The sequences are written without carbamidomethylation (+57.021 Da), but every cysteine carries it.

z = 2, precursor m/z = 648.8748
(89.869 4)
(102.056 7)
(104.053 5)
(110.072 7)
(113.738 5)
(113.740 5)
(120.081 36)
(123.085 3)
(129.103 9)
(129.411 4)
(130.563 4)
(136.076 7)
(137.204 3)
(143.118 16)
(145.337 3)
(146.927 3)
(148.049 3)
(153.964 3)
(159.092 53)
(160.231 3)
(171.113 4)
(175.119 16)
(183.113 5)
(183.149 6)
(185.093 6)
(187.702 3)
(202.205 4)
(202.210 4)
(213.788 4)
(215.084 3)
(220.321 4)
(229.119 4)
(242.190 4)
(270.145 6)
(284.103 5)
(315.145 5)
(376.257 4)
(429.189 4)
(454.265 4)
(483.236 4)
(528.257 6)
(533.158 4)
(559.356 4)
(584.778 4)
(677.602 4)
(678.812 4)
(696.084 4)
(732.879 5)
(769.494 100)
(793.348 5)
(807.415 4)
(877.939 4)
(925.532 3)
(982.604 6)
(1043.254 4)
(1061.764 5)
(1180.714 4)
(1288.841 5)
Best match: AGWNVPIGTLLR
Confidence in the match: low
Alternatives: none
Neutral mass: 1295.735 Da
Explained peaks:
mz,ion
143.118,internal IG-CO
159.092,imm W
171.113,internal IG
175.119,y1
315.145,b3
429.189,b4
528.257,b5
559.356,y5
769.494,y7
982.604,y9

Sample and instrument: The sample was digested using trypsin. MS/MS acquired on Q Exactive.